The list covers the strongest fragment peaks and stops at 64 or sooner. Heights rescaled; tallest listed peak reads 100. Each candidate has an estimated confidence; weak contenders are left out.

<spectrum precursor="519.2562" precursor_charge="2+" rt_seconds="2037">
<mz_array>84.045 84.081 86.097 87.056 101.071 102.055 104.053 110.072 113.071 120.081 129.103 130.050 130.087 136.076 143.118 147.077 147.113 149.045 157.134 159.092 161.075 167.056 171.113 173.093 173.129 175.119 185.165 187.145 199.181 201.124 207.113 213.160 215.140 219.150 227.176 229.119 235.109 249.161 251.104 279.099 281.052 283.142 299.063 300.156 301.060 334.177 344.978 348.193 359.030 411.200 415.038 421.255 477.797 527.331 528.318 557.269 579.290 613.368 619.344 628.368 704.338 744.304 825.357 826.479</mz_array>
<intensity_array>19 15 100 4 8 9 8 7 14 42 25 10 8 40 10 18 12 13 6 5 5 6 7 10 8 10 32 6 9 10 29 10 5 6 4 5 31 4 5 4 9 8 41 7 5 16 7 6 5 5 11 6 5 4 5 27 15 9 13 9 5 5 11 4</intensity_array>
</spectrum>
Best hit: AYVFPGQGAQ [uncertain, 50%]
Measured neutral mass: 1036.498 Da
Fragment matches: y1 = 147.08; y6 = 557.27; y7 = 704.34; b2 = 235.11; b3 = 334.18; y1-NH3 = 130.05; a2 = 207.11; PGQ internal = 283.14; PGQGA internal = 411.20; imm(Q-NH3) = 84.05; imm(Q) = 101.07; imm(F) = 120.08; imm(Y) = 136.08

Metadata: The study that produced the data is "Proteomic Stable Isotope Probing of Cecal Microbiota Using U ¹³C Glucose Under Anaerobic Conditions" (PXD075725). Proteins extracted from anaerobic cultures, FASP trypsin digestion (30 kDa filters), desalted; 1 µg peptides on XSelect CSH C18 nanoLC, 90 min gradient, Orbitrap Fusion DDA, HCD MS2 at 30,000 resolution, 5 m/z isolation window. The sample: organism: mouse cecal microbiota; treatment: 100% U-13C glucose labelling; medium: deoxygenated M9 medium with 0.3 g/L sodium thioglycolate; setting: anaerobic incubation. The proteins had been digested by trypsin. Data were collected with HCD fragmentation on Orbitrap Fusion Lumos.